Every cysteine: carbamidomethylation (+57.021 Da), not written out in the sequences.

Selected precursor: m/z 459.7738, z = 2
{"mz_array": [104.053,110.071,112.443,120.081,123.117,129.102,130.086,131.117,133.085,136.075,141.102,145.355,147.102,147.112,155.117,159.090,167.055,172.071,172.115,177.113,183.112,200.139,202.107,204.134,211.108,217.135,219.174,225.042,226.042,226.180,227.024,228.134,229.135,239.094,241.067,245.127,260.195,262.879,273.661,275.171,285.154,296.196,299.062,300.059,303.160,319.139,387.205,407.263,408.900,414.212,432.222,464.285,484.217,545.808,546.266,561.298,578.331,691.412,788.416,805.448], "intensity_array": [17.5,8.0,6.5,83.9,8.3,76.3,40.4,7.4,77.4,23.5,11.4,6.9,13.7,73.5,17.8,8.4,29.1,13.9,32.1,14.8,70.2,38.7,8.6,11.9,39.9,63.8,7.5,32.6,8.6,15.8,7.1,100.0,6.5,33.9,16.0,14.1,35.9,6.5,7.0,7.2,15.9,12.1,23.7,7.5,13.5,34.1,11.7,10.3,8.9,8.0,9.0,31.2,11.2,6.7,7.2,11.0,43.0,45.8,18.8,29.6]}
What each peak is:
147.112  y1 +K
260.195  y2 +L
407.263  y3 +F
464.285  y4 +G
578.331  y5 +N
691.412  y6 +I
805.448  y7 +N
228.134  b2 +LN
129.102  y1-H2O
130.086  y1-NH3
561.298  y5-NH3
211.108  b2-NH3
200.139  a2
172.071  NG internal
285.154  ING internal
319.139  NGF internal
432.222  INGF internal
120.081  Imm-F
Possible sequences:
1. LNINGFLK | 99%
Modifications: none | Elemental formula: C43H71N11O11 | Theoretical neutral mass: 917.5335 Da | Precursor mass error: -0.4 ppm | Explained intensity: 50% | Source protein: Dck1 protein (DASC09_011730, A0AAV5QGG1) | Order not fixed by the main ion series: none

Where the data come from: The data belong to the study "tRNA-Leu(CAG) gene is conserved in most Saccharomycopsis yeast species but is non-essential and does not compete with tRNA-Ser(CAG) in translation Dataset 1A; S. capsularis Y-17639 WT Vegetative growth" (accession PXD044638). Sample source (organism): Saccharomycopsis capsularis. Enzyme: trypsin. These are HCD spectra acquired on Q Exactive.